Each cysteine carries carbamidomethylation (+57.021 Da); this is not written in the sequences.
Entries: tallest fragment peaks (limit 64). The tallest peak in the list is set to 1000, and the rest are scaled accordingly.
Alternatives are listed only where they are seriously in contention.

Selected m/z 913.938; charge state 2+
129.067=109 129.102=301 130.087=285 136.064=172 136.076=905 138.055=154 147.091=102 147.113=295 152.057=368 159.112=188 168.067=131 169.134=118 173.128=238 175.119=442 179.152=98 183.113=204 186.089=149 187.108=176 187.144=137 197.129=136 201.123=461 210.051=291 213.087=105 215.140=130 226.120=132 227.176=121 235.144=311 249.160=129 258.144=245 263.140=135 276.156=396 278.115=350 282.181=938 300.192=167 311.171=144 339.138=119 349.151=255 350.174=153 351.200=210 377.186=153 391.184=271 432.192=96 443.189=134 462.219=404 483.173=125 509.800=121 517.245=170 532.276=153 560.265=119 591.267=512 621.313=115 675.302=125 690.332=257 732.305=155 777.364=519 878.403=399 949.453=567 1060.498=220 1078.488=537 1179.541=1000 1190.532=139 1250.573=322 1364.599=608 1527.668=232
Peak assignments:
129.102 → y1-H2O
130.087 → y1-NH3
136.076 → imm Y
147.113 → y1
159.112 → int. SV-CO
173.128 → a2
183.113 → b2-H2O
186.089 → int. NA
187.108 → int. SV
201.123 → b2
235.144 → int. VY-CO
258.144 → y2-H2O
263.140 → int. VY
276.156 → y2
278.115 → int. YN
282.181 → b3-H2O
300.192 → b3
349.151 → int. YNA
350.174 → int. SVY
391.184 → y3
462.219 → y4
560.265 → b5-NH3
591.267 → y5
690.332 → y6
777.364 → y7
878.403 → y8
949.453 → b9
1078.488 → y10
1179.541 → y11
1250.573 → y12
1527.668 → y14
Peptide matches: {"LSVYNATEATSVEADEK": "99%"}
Mods: none; Molecular formula: C77H123N19O32; Calculated mass: 1825.8582 Da; Backbone bonds with an ion: 13 of 16; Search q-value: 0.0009; Protein match: K+/Cl-Cotransporter (kcc-2, H2KZC3); Position in protein: 129-145; Taxon: Caenorhabditis elegans; Residues whose order the peaks leave open: L1-S2, Y4-N5, E8-A9

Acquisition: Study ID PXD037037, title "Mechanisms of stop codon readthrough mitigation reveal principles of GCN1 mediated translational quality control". The study covers Caenorhabditis elegans and Homo sapiens. The digesting enzyme was trypsin. Precursors were fragmented using HCD; instrument: Q Exactive HF.